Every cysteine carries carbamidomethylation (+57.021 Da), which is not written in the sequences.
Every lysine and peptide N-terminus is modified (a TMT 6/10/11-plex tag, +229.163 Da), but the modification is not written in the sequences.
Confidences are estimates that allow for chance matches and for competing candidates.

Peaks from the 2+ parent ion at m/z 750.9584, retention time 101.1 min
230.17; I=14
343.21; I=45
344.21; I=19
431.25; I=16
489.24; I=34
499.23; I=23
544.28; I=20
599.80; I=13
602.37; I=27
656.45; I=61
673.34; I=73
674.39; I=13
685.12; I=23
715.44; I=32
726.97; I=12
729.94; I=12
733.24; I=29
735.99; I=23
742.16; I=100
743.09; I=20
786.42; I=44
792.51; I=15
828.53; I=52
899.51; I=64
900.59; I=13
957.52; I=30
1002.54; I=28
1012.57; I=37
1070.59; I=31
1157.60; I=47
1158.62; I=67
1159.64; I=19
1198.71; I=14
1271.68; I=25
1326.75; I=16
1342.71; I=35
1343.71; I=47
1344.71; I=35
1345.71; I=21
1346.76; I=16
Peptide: NSLEILLGSIGR, probability 0.99
Modified residues: only the fixed ones | Formula: C63[13C]4H118N17[15N]O20 | Monoisotopic mass: 1499.8874 Da | Cleavages seen: 8 of 11 | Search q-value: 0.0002 | Measured neutral mass: 1499.902 Da | Order not fixed by the main ion series: G8-G11
Annotated peaks:
y5	489.24
y6	602.37
y7	715.44
y8	828.53
y9	957.52
y10	1070.59
y11	1157.60
b1	344.21
b2	431.25
b3	544.28
b4	673.34
b5	786.42
b6	899.51
b7	1012.57
b11	1326.75
p-H2O^2	742.16
b4 isotope	674.39
b6 isotope	900.59

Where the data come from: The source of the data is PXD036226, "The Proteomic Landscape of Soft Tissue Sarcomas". Sampled organism(s): Homo sapiens. Proteomic profiling of formalin-fixed paraffin-embedded tumour specimens from 321 soft tissue sarcoma patients across 11 histological subtypes, to find molecular subgroups and prognostic signatures. Samples were multiplexed with TMT 11-plex alongside a pooled reference channel and fractionated, so each run holds a mix of patients. Sample details: material: formalin-fixed paraffin-embedded tumour tissue; clinical group: soft tissue sarcoma; mixed: 10 sarcoma patient samples plus pooled reference; fraction: high-pH fraction 05. The proteins had been digested by trypsin. Fragmentation: CID; instrument: Orbitrap Fusion Lumos. Low-resolution MS/MS; allow 0.5 m/z on fragment masses.